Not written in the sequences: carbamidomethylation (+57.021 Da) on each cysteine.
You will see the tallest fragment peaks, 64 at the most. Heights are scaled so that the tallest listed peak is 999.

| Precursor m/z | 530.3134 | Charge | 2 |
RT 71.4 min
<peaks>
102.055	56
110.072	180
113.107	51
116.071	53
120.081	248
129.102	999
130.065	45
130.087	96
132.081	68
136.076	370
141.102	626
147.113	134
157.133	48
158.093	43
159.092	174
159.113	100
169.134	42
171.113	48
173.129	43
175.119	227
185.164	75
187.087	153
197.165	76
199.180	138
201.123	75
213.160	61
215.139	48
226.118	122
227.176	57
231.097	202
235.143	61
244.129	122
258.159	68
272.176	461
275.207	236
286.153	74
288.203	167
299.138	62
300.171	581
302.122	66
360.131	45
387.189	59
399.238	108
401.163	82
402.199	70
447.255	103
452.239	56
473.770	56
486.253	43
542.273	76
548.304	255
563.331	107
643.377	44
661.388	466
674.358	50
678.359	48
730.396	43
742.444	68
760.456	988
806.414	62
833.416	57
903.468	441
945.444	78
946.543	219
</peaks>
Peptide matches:
1) IWVLTGDKK (prob. 99%)
Modified residues: none | Molecular formula: C50H82N12O13 | Mass error: -0.2 ppm | Explained intensity: 50% | Cleavages seen: 7 of 8 | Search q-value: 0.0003 | Precursor neutral mass: 1058.612 Da | Residues whose order the peaks leave open: G6-D7
Identified fragments:
- 129.102: y1-H2O+
- 760.456: y7+
- 300.171: b2+
- 661.388: y6+
- 272.176: a2+
- 548.304: y5+
- 275.207: y2+
- 946.543: y8+
- 159.092: immonium W
- 147.113: y1+
- 399.238: b3+
- 447.255: y4+
- 130.087: y1-NH3+
- 402.199: internal TGDK
- 742.444: y7-H2O+
- 387.189: internal LTGD
- 473.770: y8++
- 643.377: y6-H2O+

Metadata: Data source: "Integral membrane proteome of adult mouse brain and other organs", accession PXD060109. Species: Mus musculus. Experimental condition: genotype: wild type; material: intestine; extract: integral membrane fraction (carbonate-extracted); time: adult. The peptides come from proteins digested with trypsin.